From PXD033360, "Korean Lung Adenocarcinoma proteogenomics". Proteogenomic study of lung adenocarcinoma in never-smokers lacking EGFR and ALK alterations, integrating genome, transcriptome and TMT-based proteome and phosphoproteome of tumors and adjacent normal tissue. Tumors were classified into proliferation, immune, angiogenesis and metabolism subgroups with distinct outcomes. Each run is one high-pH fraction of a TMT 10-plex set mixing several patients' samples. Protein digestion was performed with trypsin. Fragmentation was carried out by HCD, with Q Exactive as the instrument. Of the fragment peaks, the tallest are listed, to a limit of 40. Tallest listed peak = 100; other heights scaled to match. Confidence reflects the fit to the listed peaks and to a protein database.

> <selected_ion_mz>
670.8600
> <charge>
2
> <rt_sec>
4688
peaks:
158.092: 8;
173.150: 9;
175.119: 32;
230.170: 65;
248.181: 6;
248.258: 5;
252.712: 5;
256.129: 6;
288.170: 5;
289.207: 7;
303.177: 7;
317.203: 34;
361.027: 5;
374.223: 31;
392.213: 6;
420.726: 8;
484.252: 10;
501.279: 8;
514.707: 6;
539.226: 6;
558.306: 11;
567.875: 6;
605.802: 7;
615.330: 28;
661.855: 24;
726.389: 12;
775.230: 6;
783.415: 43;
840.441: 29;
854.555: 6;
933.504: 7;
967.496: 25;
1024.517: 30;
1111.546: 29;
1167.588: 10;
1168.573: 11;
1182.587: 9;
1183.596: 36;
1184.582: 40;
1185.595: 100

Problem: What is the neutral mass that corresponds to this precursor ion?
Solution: By the relation M = (m/z − 1.00728) × 2, M is 1339.705 Da.

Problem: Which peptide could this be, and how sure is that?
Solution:
1. [+229.1629]-SGPSGPAGPTGAR [confident]

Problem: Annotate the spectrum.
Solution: y1 +R at 175.119, y3 +GA at 303.177, y5 +PT at 501.279, y8 +PAG at 726.389, y9(2+) +G at 392.213, y11 +PS at 967.496, y11(2+) at 484.252, y12 +G at 1024.517, b1 +[+229.1629]-S at 317.203, b2 +G at 374.223, b4 +PS at 558.306, b5 +G at 615.330, b7 +PA at 783.415, b8 +G at 840.441, y1-NH3 at 158.092, a1 at 289.207, precursor-H2O(2+) at 661.855, int. GPT at 256.129, cleaved tag at 230.170

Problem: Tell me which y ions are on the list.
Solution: y1, y3, y5, y8, y9, y11 and y12.

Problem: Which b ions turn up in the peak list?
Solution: b1, b2, b4, b5, b7 and b8.

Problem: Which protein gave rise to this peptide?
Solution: Collagen alpha-1(I) chain (COL1A1, P02452), residues 784 to 796.

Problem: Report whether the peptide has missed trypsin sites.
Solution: Count: 0.